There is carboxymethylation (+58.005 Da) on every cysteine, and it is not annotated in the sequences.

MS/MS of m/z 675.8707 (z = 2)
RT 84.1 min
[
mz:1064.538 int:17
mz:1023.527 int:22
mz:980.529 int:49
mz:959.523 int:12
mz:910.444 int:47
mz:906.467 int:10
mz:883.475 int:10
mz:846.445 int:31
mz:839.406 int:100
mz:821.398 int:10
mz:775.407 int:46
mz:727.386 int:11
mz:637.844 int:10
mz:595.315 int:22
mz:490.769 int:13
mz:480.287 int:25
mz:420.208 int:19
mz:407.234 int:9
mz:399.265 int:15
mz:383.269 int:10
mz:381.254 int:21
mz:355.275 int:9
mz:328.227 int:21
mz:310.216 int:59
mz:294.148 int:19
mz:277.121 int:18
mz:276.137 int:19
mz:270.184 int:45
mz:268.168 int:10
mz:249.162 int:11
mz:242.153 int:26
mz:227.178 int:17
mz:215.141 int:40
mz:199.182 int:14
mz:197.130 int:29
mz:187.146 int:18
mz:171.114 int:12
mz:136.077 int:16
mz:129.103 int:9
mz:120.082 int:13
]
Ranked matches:
1. LTLLAPM(+15.99)N(+0.98)SVFK | 0.55
2. LTLLAP(+15.99)MN(+0.98)SVFK | 0.40
Observed mass: 1349.727 Da
Identified fragments, taking the likeliest candidate:
- 120.082: imm(F)
- 129.103: y1-H2O
- 187.146: a2
- 197.130: b2-H2O
- 199.182: int LL-CO
- 215.141: b2
- 227.178: int LL
- 310.216: b3-H2O
- 328.227: b3
- 399.265: int TLLA
- 420.208: y7^2+
- 480.287: y4
- 595.315: y5
- 775.407: y7-CH4SO
- 821.398: y7-H2O
- 839.406: y7
- 846.445: y8-CH4SO
- 910.444: y8
- 1023.527: y9

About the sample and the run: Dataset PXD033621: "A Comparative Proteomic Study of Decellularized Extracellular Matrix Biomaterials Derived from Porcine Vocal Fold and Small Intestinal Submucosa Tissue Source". The sample was obtained from Sus scrofa. Recorded for this sample: material: small intestinal submucosa; treatment: decellularized (commercial). The digesting enzyme was trypsin. Acquired on Orbitrap Fusion.